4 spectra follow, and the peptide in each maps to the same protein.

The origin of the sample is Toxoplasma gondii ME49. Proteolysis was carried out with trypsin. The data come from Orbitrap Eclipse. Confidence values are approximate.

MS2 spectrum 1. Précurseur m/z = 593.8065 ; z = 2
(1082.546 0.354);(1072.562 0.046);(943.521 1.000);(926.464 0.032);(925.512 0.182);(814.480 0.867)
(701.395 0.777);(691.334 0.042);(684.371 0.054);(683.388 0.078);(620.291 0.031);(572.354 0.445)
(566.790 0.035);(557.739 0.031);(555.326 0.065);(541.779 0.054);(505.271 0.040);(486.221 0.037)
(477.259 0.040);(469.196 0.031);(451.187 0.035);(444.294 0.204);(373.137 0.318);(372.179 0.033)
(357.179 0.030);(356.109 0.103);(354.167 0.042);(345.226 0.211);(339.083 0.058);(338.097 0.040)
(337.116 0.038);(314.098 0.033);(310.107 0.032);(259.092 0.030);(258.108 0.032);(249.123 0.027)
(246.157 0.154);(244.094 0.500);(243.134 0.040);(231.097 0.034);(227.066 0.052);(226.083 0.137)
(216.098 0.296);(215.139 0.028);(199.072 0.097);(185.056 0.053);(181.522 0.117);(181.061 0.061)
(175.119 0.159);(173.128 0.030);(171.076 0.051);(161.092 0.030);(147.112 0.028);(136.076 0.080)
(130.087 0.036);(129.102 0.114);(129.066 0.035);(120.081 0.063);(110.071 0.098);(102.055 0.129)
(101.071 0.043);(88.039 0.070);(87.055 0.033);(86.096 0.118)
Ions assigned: 86.096 -> imm. L/I | 87.055 -> a1 | 101.071 -> imm. Q | 102.055 -> imm. E | 175.119 -> y1 | 215.139 -> internal EL-CO | 216.098 -> a2 | 226.083 -> b2-H2O | 227.066 -> b2-NH3 | 231.097 -> internal EE-CO | 243.134 -> internal EL | 244.094 -> b2 | 246.157 -> y2 | 258.108 -> internal EQ | 259.092 -> internal EE | 345.226 -> y3 | 354.167 -> internal EEL-H2O | 356.109 -> b3-NH3 | 357.179 -> internal EQV | 372.179 -> internal EEL | 373.137 -> b3 | 444.294 -> y4 | 469.196 -> b4-NH3 | 486.221 -> b4 | 555.326 -> y5-NH3 | 572.354 -> y5 | 683.388 -> y6-H2O | 684.371 -> y6-NH3 | 701.395 -> y6 | 814.480 -> y7 | 925.512 -> y8-H2O | 943.521 -> y8 | 1072.562 -> y9
Best candidate: NEELEQVVAR
Conf.: 99%
Also possible: none found

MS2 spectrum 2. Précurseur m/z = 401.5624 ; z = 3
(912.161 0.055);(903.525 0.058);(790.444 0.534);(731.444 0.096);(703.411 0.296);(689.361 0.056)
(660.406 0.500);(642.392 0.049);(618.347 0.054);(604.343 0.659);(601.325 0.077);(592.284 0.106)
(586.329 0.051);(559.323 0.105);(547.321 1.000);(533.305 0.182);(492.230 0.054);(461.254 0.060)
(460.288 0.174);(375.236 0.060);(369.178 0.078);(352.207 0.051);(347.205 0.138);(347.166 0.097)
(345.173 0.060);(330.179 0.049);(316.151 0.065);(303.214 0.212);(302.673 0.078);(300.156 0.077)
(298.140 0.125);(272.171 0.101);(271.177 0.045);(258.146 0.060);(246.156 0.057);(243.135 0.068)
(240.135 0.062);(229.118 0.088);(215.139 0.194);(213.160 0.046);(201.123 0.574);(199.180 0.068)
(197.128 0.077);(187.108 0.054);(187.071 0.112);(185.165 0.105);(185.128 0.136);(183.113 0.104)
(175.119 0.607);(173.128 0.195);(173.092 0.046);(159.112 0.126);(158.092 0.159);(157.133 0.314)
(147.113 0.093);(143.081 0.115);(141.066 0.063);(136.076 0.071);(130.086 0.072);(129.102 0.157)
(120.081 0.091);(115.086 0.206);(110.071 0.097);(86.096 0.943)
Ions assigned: 86.096 -> imm. L/I | 157.133 -> a2 | 158.092 -> y1-NH3 | 159.112 -> internal SV-CO | 173.092 -> internal AT | 173.128 -> internal LS-CO | 175.119 -> y1 | 183.113 -> internal LS-H2O | 185.128 -> b2 | 187.071 -> internal AD | 187.108 -> internal SV | 201.123 -> internal LS | 229.118 -> internal DL | 240.135 -> internal EK-H2O | 258.146 -> internal EK | 298.140 -> internal DLS-H2O | 300.156 -> b3 | 302.673 -> y5^2 | 303.214 -> y2 | 316.151 -> internal DLS | 352.207 -> y6^2 | 533.305 -> y4 | 586.329 -> y5-H2O | 604.343 -> y5 | 703.411 -> y6 | 790.444 -> y7 | 903.525 -> y8
Best candidate: LADLSVATEKR
Conf.: 99%
Also possible: none found

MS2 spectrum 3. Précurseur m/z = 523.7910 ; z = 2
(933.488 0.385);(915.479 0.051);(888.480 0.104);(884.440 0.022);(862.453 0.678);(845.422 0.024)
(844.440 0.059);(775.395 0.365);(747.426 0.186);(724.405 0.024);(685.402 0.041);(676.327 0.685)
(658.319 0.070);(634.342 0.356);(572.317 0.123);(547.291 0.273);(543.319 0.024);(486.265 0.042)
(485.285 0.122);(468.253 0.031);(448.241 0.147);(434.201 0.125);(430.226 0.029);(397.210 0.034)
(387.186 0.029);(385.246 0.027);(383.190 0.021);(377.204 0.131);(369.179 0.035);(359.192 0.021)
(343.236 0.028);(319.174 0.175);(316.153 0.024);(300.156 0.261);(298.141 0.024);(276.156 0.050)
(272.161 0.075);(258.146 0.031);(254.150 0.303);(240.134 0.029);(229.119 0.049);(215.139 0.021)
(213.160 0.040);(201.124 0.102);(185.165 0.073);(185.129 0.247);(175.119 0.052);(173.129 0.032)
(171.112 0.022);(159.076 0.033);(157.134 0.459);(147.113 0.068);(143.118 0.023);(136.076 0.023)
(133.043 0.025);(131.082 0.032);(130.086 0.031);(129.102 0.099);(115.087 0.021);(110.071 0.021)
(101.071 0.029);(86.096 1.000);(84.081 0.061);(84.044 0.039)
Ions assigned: 84.044 -> imm. E-H2O | 84.081 -> imm. K-NH3 | 86.096 -> imm. L/I | 129.102 -> y1-H2O | 130.086 -> y1-NH3 | 143.118 -> internal VA-CO | 147.113 -> y1 | 157.134 -> a2 | 171.112 -> internal VA | 173.129 -> internal LS-CO | 185.129 -> b2 | 201.124 -> internal LS | 229.119 -> internal DL | 258.146 -> y2-H2O | 272.161 -> a3 | 276.156 -> y2 | 298.141 -> internal DLS-H2O | 300.156 -> b3 | 316.153 -> internal DLS | 359.192 -> y3-H2O | 377.204 -> y3 | 387.186 -> internal ADLS | 430.226 -> y4-H2O | 448.241 -> y4 | 634.342 -> y6 | 747.426 -> y7 | 844.440 -> y8-H2O | 845.422 -> y8-NH3 | 862.453 -> y8 | 915.479 -> y9-H2O | 933.488 -> y9
Best candidate: LADLSVATEK
Conf.: 99%
Also possible: none found

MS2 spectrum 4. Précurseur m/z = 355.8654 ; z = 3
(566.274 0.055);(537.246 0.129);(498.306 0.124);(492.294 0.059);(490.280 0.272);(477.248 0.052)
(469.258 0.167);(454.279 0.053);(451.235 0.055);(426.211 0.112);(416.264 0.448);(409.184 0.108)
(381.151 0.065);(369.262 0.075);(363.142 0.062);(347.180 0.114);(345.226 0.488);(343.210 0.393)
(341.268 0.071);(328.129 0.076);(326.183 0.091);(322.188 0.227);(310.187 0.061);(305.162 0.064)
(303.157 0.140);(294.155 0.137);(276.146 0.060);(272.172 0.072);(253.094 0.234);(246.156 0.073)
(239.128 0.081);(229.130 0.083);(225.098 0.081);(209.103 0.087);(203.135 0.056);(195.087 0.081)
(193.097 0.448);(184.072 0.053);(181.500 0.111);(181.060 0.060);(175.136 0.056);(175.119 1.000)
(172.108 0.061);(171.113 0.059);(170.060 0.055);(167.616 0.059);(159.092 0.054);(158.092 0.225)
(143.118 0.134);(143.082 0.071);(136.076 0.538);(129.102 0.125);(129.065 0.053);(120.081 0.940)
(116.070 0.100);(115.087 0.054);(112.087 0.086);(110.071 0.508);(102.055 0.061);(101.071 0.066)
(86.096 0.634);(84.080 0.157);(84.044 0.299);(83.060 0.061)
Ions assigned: 84.044 -> imm. Q-NH3 | 86.096 -> imm. L/I | 101.071 -> imm. Q | 110.071 -> imm. H | 112.087 -> imm. R-NH3 | 129.102 -> a2 | 158.092 -> y1-NH3 | 175.119 -> y1 | 276.146 -> b3-H2O | 294.155 -> b3 | 345.226 -> y3 | 381.151 -> internal HDQ | 409.184 -> b4 | 416.264 -> y4 | 537.246 -> b5
Best candidate: GVHDQLAGLR
Conf.: 99%
Also possible: none found

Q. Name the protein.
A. G protein gamma domain-containing protein (TGME49_252880, S8FDT0).